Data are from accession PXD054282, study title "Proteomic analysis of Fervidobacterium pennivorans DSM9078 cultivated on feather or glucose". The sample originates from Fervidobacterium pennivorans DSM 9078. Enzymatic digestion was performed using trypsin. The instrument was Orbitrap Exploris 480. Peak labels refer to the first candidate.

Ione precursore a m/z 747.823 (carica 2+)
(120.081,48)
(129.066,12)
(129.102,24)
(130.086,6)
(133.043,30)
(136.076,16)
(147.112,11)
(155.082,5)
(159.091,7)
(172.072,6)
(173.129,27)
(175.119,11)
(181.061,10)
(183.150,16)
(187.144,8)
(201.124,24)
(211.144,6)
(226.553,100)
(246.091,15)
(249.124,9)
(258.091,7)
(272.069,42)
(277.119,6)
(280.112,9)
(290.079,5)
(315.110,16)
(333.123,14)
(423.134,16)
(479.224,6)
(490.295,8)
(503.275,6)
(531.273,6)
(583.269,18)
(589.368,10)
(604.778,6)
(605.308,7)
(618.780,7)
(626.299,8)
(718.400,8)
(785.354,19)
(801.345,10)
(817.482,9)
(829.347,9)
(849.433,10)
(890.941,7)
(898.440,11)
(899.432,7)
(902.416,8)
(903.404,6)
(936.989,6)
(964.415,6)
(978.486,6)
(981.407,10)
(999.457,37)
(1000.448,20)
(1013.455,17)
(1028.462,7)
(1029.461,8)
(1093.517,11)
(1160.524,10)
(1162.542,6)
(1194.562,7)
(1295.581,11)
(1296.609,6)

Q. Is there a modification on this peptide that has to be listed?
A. No.

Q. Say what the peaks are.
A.
120.081	imm(F)
129.102	y1-18
130.086	y1-17
136.076	imm(Y)
147.112	y1
246.091	b2
315.110	b3-18
333.123	b3
479.224	y5
626.299	y6
902.416	y8
999.457	y9
1162.542	y10

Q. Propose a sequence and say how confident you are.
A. MNSYPFEFSGGMK
Chance of being right: 99%

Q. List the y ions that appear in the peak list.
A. y1, y5, y6, y8, y9 and y10.

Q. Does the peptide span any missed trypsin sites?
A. The peptide contains none.

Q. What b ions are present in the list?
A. b2 and b3.